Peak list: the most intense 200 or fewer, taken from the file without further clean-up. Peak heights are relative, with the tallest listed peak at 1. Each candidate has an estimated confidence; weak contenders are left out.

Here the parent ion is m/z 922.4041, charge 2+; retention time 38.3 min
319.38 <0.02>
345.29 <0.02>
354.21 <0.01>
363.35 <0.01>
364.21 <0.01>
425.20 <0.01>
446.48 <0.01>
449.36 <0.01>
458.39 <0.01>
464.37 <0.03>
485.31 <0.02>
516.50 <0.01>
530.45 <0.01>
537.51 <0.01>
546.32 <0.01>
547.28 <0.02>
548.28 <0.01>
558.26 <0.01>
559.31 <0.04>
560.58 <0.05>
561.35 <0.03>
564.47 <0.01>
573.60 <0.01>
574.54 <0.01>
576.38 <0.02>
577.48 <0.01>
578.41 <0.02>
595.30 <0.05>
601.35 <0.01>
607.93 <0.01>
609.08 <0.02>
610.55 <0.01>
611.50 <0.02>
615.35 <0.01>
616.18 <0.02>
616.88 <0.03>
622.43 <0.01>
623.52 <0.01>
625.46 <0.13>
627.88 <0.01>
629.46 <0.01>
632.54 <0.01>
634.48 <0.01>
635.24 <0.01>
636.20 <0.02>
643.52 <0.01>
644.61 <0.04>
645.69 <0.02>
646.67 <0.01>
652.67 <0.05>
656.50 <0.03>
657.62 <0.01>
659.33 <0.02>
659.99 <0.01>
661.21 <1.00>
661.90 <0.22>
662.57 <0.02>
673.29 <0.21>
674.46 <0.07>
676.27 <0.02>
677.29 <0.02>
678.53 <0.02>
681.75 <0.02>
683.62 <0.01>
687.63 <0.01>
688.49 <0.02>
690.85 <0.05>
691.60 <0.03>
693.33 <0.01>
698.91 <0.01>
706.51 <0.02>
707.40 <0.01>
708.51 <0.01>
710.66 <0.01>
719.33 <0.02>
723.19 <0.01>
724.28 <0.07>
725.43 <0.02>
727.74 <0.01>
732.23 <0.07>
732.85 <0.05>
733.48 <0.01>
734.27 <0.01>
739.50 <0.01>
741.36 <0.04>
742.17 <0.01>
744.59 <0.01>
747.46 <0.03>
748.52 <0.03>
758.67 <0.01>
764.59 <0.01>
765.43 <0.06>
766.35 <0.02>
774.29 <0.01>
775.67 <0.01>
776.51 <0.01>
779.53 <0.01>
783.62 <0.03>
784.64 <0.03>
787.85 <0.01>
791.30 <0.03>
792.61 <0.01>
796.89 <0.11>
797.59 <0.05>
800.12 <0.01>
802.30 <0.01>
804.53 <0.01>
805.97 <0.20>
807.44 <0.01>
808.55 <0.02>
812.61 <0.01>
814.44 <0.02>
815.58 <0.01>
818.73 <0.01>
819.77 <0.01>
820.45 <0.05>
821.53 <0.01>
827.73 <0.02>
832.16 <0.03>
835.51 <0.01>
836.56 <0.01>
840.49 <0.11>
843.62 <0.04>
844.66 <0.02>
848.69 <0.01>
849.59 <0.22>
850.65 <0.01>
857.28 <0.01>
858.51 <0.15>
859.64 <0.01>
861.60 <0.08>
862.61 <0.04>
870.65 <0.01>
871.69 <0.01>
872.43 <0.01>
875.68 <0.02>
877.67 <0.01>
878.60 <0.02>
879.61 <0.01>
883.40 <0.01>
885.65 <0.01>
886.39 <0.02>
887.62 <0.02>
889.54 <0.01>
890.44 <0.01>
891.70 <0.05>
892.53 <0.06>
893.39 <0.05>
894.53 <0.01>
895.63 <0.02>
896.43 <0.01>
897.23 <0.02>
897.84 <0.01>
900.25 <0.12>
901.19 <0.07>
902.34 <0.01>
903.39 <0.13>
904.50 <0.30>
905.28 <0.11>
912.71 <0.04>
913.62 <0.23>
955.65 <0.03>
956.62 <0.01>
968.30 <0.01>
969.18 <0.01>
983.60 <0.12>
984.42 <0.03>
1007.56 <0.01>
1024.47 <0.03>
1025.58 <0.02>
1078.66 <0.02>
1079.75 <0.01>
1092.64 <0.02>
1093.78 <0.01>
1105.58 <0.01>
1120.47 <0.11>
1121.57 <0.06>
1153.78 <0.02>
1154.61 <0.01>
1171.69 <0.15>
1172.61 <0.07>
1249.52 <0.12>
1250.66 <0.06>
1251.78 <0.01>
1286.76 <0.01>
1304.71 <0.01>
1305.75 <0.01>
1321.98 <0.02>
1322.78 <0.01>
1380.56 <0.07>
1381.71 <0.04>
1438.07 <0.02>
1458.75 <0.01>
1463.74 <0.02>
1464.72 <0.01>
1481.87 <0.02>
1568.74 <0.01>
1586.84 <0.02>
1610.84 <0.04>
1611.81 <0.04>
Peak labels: p-H2O++ (913.62), b14++ (849.59), b6+ (673.29), b13++ (805.97), y9+ (1171.69), b10++ (625.46), b10+ (1249.52), b8+ (983.60), b14-H2O++ (840.49), b9+ (1120.47), b13-H2O++ (796.89), b11+ (1380.56), y6+ (724.28), y9+ 13C (1172.61), b6+ 13C (674.46), b10+ 13C (1250.66), b9+ 13C (1121.57), y5+ (595.30), b7+ (820.45), b11+ 13C (1381.71), y4+ (464.37), b8+ 13C (984.42), y8+ (1024.47), y6+ 13C (725.43), b7+ 13C (821.53)
Leading candidate: TREGNDFYHEMTESK (prob. 0.99)
Mass error: +5.1 ppm; Explained intensity: 32%; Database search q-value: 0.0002; Protein's organism: Acidithiobacillus caldus; Observed mass: 1842.794 Da

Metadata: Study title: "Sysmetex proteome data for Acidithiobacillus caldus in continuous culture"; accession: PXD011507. Organism of origin: Acidithiobacillus caldus. Acetone-precipitated proteins dissolved in urea/thiourea, reduced with DTT, alkylated with iodoacetamide, digested with LysC then trypsin, desalted on STAGE tips; nano-LC with a 180 min gradient, Orbitrap MS/MS, positive mode, data-dependent acquisition. Experimental condition: strain: DSM 8584; genome: GCF_000175575.2; setting: axenic continuous culture, 38 °C; medium: Mackintosh basal salt medium with 5 mM potassium tetrathionate, pH 2.0. Proteins were proteolysed with trypsin. The spectra come from LTQ Orbitrap Elite, and fragmentation was by CID. Fragment m/z values are accurate only to about 0.5.